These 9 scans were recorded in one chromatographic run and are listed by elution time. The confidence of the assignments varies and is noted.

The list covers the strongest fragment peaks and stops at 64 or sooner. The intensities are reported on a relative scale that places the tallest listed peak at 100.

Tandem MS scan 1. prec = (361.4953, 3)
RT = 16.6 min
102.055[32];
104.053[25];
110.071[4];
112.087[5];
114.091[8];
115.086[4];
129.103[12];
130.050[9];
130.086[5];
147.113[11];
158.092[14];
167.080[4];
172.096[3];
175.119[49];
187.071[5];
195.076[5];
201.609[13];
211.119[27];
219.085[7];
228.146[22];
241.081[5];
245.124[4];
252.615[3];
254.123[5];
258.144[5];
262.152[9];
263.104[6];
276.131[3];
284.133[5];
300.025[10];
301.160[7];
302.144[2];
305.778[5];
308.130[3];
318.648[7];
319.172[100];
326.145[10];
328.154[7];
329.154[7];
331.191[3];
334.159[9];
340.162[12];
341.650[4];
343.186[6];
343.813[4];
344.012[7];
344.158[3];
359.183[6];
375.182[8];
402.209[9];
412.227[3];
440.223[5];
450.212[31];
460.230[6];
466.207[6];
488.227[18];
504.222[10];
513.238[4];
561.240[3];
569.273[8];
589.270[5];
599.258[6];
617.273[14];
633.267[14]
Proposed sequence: ARM(+15.99)EEMGSR, 95%
Ions assigned:
| m/z | ion |
|---|---|
| 175.12 | y1 |
| 262.15 | y2 |
| 319.17 | y3 |
| 450.21 | y4 |
| 228.15 | b2 |
| 375.18 | b3 |
| 504.22 | b4 |
| 252.62 | b4++ |
| 633.27 | b5 |
| 158.09 | y1-NH3 |
| 245.12 | y2-NH3 |
| 301.16 | y3-H2O |
| 302.14 | y3-NH3 |
| 561.24 | y5-H2O |
| 211.12 | b2-NH3 |
| 440.22 | b4-CH4SO |
| 308.13 | b5-H2O++ |
| 340.16 | precursor-CH4SO+++ |
| 102.06 | immonium E |
| 104.05 | immonium M |
| 112.09 | immonium R-NH3 |

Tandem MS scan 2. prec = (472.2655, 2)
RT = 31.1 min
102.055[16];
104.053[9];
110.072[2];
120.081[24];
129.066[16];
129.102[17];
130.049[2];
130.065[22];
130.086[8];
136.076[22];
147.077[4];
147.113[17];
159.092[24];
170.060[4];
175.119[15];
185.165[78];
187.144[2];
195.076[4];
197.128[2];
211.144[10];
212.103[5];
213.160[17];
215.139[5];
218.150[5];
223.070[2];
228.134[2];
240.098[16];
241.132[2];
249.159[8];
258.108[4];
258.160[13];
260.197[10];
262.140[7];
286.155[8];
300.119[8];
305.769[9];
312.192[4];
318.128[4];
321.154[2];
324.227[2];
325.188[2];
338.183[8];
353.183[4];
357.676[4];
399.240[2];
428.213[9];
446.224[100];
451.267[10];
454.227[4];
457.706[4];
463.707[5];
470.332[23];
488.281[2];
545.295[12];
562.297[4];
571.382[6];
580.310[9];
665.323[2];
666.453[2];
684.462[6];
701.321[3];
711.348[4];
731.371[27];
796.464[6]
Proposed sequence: LVWVPSDK, 99%
Ions assigned:
| m/z | ion |
|---|---|
| 147.11 | y1 |
| 262.14 | y2 |
| 446.22 | y4 |
| 545.30 | y5 |
| 731.37 | y6 |
| 213.16 | b2 |
| 399.24 | b3 |
| 129.10 | y1-H2O |
| 130.09 | y1-NH3 |
| 428.21 | y4-H2O |
| 357.68 | y6-NH3++ |
| 185.17 | a2 |
| 197.13 | int VP |
| 258.16 | int VW-CO |
| 286.16 | int VW |
| 300.12 | int PSD |
| 159.09 | immonium W |
Probable co-eluting peptide: KWQEEMELYR/3 at m/z 471.23, with y1 175.12, y2 338.18, y3 451.27, y4 580.31, b5 701.32, y5 711.35

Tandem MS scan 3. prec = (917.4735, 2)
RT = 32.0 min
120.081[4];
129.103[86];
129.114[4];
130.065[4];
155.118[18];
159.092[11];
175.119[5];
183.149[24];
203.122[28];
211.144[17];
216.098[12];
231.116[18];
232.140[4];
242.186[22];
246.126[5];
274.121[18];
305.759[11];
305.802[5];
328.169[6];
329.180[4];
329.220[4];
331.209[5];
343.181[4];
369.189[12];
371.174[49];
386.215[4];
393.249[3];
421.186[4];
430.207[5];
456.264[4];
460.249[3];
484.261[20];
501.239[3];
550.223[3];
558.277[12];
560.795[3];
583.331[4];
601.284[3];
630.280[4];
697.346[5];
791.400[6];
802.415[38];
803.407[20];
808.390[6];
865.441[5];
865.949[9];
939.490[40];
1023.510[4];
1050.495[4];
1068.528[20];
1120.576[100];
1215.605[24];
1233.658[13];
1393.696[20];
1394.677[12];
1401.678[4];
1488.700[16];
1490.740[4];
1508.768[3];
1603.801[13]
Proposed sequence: VMPIC(+57.02)LPSKNYAEVGR, 99%
Ions assigned:
| m/z | ion |
|---|---|
| 175.12 | y1 |
| 232.14 | y2 |
| 331.21 | y3 |
| 460.25 | y4 |
| 808.39 | y7 |
| 1023.51 | y9 |
| 1120.58 | y10 |
| 560.80 | y10++ |
| 1233.66 | y11 |
| 1393.70 | y12 |
| 697.35 | y12++ |
| 802.42 | y14++ |
| 231.12 | b2 |
| 328.17 | b3 |
| 601.28 | b5 |
| 203.12 | a2 |
| 371.17 | int PIC(+57.02) |
| 484.26 | int PIC(+57.02)L |
| 129.11 | immonium R |

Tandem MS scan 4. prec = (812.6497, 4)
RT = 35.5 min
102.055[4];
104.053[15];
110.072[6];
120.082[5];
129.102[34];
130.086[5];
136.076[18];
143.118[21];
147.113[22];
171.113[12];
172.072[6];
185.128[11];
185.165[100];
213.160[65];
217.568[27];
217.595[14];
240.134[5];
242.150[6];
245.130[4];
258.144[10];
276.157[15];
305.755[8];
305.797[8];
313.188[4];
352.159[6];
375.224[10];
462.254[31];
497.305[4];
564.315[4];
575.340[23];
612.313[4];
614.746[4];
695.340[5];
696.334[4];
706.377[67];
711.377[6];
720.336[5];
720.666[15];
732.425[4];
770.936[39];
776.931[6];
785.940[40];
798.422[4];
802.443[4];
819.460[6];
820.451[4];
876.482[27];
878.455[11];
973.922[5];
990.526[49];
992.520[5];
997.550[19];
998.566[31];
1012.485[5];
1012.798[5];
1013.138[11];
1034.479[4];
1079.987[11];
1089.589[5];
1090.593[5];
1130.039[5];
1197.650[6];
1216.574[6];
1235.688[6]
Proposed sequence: VLVDHFGYTKDDKHEQDMVNGIMLSVEK, 90%
Ions assigned:
| m/z | ion |
|---|---|
| 147.11 | y1 |
| 276.16 | y2 |
| 375.22 | y3 |
| 462.25 | y4 |
| 575.34 | y5 |
| 706.38 | y6 |
| 819.46 | y7 |
| 876.48 | y8 |
| 990.53 | y9 |
| 1089.59 | y10 |
| 1012.49 | y26+++ |
| 213.16 | b2 |
| 564.32 | b5 |
| 711.38 | b6 |
| 1079.99 | b18++ |
| 720.34 | b18+++ |
| 1034.48 | b27+++ |
| 129.10 | y1-H2O |
| 130.09 | y1-NH3 |
| 258.14 | y2-H2O |
| 802.44 | y7-NH3 |
| 185.17 | a2 |
| 143.12 | int GI-CO |
| 171.11 | int GI |
| 172.07 | int NG |
| 245.13 | int IM |
| 352.16 | int VDH |
| 102.06 | immonium E |
| 104.05 | immonium M |
| 110.07 | immonium H |
| 120.08 | immonium F |
| 136.08 | immonium Y |
| 1090.59 | y10 iso1 |

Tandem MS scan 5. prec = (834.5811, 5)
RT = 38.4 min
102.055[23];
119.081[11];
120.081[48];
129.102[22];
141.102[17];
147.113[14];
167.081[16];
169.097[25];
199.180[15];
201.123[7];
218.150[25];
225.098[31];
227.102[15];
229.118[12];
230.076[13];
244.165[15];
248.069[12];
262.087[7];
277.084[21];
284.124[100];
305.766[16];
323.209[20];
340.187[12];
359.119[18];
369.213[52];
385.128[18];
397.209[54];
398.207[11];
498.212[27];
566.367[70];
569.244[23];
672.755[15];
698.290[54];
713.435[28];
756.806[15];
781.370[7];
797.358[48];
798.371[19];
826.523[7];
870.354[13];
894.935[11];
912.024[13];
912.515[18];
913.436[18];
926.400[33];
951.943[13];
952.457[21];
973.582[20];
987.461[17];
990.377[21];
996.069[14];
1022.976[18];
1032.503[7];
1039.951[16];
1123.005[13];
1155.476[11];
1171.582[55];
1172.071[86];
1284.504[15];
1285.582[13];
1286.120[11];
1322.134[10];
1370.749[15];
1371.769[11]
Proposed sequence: SHC(+57.02)IAEVENDEM(+15.99)PADLPSLAADFVESKDVC(+57.02)KNYAEAK, 90%
Ions assigned:
| m/z | ion |
|---|---|
| 147.11 | y1 |
| 218.15 | y2 |
| 951.94 | y16++ |
| 987.46 | y17++ |
| 1022.98 | y18++ |
| 1171.58 | y21++ |
| 781.37 | y21+++ |
| 913.44 | y25+++ |
| 225.10 | b2 |
| 385.13 | b3 |
| 498.21 | b4 |
| 569.24 | b5 |
| 698.29 | b6 |
| 797.36 | b7 |
| 926.40 | b8 |
| 1155.48 | b10 |
| 1284.50 | b11 |
| 129.10 | y1-H2O |
| 201.12 | y2-NH3 |
| 284.12 | int PAD |
| 359.12 | int END |
| 369.21 | int PSLA |
| 397.21 | int PADL |
| 102.06 | immonium E |
| 120.08 | immonium F |
Probable co-eluting peptide: SC(+57.02)DKTHTC(+57.02)PPC(+57.02)PAPELLGGPSVFLFPPKPK/4 at m/z 834.42, with y2 244.17, b2 248.07, y5 566.37, y6 713.44, y8 973.58, b8 990.38

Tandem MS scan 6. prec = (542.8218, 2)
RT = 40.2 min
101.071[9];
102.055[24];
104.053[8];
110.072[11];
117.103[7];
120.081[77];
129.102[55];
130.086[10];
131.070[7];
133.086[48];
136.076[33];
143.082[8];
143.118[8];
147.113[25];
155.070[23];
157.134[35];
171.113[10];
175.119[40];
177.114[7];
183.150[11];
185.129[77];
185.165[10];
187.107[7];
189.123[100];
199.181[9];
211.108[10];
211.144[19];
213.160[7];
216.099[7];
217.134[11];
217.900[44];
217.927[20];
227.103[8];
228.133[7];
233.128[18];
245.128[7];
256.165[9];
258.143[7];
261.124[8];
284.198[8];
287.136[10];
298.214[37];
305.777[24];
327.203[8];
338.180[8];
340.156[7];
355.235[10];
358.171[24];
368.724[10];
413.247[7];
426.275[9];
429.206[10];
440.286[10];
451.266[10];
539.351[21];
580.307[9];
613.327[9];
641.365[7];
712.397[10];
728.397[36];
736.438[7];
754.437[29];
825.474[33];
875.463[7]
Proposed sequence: ALAAVLEELR, 55%
Ions assigned:
| m/z | ion |
|---|---|
| 175.12 | y1 |
| 185.13 | b2 |
| 256.17 | b3 |
| 327.20 | b4 |
| 426.28 | b5 |
| 539.35 | b6 |
| 641.37 | y5-H2O |
| 157.13 | a2 |
| 102.06 | immonium E |

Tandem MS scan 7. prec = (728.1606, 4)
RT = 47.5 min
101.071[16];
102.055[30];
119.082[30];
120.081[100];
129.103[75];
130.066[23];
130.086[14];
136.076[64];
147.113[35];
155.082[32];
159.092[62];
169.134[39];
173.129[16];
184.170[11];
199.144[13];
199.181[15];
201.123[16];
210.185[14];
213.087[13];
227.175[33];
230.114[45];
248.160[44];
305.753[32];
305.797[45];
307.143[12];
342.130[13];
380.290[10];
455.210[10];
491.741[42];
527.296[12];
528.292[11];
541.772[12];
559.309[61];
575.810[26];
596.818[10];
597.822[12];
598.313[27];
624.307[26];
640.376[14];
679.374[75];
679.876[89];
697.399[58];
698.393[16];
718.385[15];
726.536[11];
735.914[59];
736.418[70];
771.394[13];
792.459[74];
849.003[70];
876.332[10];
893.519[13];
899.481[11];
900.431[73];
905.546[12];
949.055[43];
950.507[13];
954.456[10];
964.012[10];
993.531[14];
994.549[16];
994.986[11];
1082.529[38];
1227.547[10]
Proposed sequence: STKEIPDEISILLLGVAHFKGQWVTK, 99%
Ions assigned:
| m/z | ion |
|---|---|
| 147.11 | y1 |
| 248.16 | y2 |
| 718.39 | y6 |
| 679.37 | y12++ |
| 735.91 | y13++ |
| 792.46 | y14++ |
| 849.00 | y15++ |
| 905.55 | y16++ |
| 949.06 | y17++ |
| 159.09 | b3++ |
| 559.31 | b5 |
| 771.39 | b7 |
| 900.43 | b8 |
| 129.10 | y1-H2O |
| 130.09 | y1-NH3 |
| 1082.53 | b10-H2O |
| 541.77 | b10-H2O++ |
| 598.31 | b11-H2O++ |
| 173.13 | int IS-CO |
| 199.18 | int IL-CO |
| 201.12 | int IS |
| 213.09 | int PD |
| 227.18 | int IL |
| 342.13 | int PDE |
| 455.21 | int EIPD |
| 101.07 | immonium Q |
| 102.06 | immonium E |
| 120.08 | immonium F |
| 679.88 | y12++ iso1 |
| 736.42 | y13++ iso1 |

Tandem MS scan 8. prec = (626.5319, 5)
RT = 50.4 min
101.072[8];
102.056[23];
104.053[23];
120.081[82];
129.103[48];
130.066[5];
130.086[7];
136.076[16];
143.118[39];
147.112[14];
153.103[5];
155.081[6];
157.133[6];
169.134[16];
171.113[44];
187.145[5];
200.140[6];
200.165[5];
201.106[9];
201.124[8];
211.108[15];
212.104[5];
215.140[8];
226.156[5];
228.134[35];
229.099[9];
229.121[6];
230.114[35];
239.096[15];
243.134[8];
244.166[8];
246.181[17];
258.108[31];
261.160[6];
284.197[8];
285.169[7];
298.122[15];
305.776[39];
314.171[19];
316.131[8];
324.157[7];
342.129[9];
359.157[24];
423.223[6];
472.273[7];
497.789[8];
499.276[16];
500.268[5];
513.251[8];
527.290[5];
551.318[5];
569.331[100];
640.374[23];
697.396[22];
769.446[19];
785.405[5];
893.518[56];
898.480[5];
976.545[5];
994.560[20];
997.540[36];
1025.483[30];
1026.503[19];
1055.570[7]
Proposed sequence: AVLTIDEKGTEAAGAMFLEAIPMSIPPEVK, 90%
Ions assigned:
| m/z | ion |
|---|---|
| 147.11 | y1 |
| 246.18 | y2 |
| 472.27 | y4 |
| 569.33 | y5 |
| 285.17 | y5++ |
| 769.45 | y7 |
| 997.54 | y9 |
| 499.28 | y9++ |
| 171.11 | b2 |
| 284.20 | b3 |
| 129.10 | y1-H2O |
| 130.09 | y1-NH3 |
| 551.32 | y5-H2O |
| 153.10 | b2-H2O |
| 143.12 | a2 |
| 298.12 | int PMS-H2O |
| 314.17 | int LEA |
| 316.13 | int PMS |
| 324.16 | int PPE |
| 359.16 | int GTEA |
| 423.22 | int PPEV |
| 102.06 | immonium E |
| 104.05 | immonium M |
| 120.08 | immonium F |

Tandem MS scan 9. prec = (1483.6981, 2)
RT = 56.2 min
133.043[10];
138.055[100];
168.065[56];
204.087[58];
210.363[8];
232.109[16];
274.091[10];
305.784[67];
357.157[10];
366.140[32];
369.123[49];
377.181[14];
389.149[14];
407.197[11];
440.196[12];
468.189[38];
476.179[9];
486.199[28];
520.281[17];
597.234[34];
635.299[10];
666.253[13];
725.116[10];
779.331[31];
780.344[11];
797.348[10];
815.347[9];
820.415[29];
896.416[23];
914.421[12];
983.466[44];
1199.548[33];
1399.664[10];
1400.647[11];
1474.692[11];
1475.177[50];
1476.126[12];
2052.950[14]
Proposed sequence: EPC(+57.02)VESLVSQYFQTVTDYGKDLMEK, 90%
Ions assigned:
| m/z | ion |
|---|---|
| 407.20 | y3 |
| 520.28 | y4 |
| 635.30 | y5 |
| 820.42 | y7 |
| 1199.55 | y10 |
| 1399.66 | y12 |
| 983.47 | y16++ |
| 2052.95 | y17 |
| 486.20 | b4 |
| 815.35 | b7 |
| 914.42 | b8 |
| 369.12 | b3-H2O |
| 468.19 | b4-H2O |
| 597.23 | b5-H2O |
| 797.35 | b7-H2O |
| 896.42 | b8-H2O |
| 1474.69 | precursor-H2O++ |
| 1475.18 | precursor-NH3++ |
| 357.16 | int PC(+57.02)V |
| 377.18 | int FQT |
| 476.18 | int C(+57.02)VES |
| 133.04 | immonium C(cam) |

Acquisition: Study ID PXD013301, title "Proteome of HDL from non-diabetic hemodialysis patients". Derived from Homo sapiens. Digestion: trypsin. The mass spectrometer used for acquisition was Q Exactive.